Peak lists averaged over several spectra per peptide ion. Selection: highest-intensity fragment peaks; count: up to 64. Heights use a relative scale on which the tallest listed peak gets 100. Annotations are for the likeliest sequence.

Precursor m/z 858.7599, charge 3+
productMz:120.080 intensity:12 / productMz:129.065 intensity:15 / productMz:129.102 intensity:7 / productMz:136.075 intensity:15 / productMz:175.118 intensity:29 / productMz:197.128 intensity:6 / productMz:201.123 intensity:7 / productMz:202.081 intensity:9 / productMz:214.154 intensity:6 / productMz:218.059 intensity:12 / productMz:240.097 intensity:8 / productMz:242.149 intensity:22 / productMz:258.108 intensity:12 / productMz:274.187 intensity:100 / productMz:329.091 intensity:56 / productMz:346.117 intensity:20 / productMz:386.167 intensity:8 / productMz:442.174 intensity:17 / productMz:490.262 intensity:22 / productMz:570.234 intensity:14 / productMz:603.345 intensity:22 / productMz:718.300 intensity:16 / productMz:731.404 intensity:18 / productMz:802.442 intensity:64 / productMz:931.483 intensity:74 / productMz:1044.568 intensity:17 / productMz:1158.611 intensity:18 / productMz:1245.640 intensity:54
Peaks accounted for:
| m/z | ion |
|---|---|
| 175.12 | y(1) +R |
| 274.19 | y(2) +V |
| 490.26 | y(4) +TD |
| 603.35 | y(5) +I |
| 731.40 | y(6) +Q |
| 802.44 | y(7) +A |
| 931.48 | y(8) +E |
| 1044.57 | y(9) +L |
| 1158.61 | y(10) +N |
| 1245.64 | y(11) +S |
| 218.06 | b(2) +C[Carbamidomethyl]G |
| 346.12 | b(3) +Q |
| 718.30 | b(6) +LQM |
| 329.09 | b(3)-NH3 |
| 442.17 | b(4)-NH3 |
| 570.23 | b(5)-NH3 |
| 201.12 | internal IS |
| 202.08 | internal SN |
| 214.15 | internal QL-CO |
| 240.10 | internal QE-H2O |
| 242.15 | internal QL |
| 258.11 | internal QE |
| 386.17 | internal QEQ |
Possible sequences:
#1 C[Carbamidomethyl]GQLQMIQEQISNLEAQITDVR, probability 99%
Modifications: carbamidomethylation on C1
Source protein: Keratin, type I cytoskeletal 9 (KRT9, P35527)
Location: 406-427
Order not shown by the fragments: C1-G2, L4-M6, I7-I11, T19-D20

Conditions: The sample is from Homo sapiens. The fragments were produced by HCD.